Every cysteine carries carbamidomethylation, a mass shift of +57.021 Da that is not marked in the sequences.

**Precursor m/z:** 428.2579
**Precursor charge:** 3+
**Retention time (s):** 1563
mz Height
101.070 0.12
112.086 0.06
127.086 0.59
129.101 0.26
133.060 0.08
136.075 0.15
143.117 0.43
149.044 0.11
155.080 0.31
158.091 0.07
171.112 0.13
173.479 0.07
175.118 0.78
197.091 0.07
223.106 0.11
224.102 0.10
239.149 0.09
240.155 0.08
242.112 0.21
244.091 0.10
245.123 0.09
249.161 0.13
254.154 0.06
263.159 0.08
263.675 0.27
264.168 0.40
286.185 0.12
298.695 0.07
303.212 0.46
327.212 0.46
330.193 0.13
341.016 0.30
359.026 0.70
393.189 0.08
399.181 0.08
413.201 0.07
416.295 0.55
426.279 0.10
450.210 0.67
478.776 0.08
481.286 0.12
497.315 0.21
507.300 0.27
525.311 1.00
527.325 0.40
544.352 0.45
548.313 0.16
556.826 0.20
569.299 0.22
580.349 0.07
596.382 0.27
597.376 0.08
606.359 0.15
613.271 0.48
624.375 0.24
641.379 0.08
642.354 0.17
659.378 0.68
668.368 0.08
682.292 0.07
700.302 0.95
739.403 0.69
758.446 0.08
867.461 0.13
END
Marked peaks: 101.070 Imm-Q | 112.086 Imm-R-NH3 | 143.117 a2 | 158.091 y1-NH3 | 171.112 b2 | 175.118 y1 | 244.091 int(DQ) | 254.154 b5-H2O++ | 263.159 b5++ | 264.168 y4-NH3++ | 286.185 y2-NH3 | 303.212 y2 | 327.212 b3 | 330.193 y5++ | 413.201 int(PTVD) | 416.295 y3 | 478.776 y8++ | 497.315 a5 | 507.300 b5-H2O | 525.311 b5 | 527.325 y4-NH3 | 544.352 y4 | 548.313 y9-NH3++ | 556.826 y9++ | 596.382 a6 | 606.359 y10++ | 624.375 b6 | 642.354 y5-NH3 | 659.378 y5 | 739.403 b7 | 758.446 y6 | 867.461 b8
Proposed sequence: AVRPTVDQLKR - 0.99
Formula: C55H99N19O16 | Theoretical neutral mass: 1281.7517 Da | Precursor mass error: +0.1 ppm | Explained intensity: 57% | Bonds covered: 9 of 10 | Protein match: Fibrinogen beta chain (H4Q32_005524, A0ABQ8N0V5) | Position in protein: 114-124
Probably co-isolated: GPSYGMSR, 2+, precursor 427.69. Ions: 155.080 b2 | 242.112 b3 | 393.189 y3 | 450.210 y4 | 613.271 y5 | 700.302 y6

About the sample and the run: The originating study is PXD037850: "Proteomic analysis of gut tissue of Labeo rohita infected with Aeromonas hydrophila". Species sampled: Labeo rohita. Sample conditions: material: intestine tissue; treatment: vehicle (PBS injection); time: 48 hours post infection. Proteins were subjected to digestion with trypsin. Fragmentation: HCD; instrument: Orbitrap Fusion.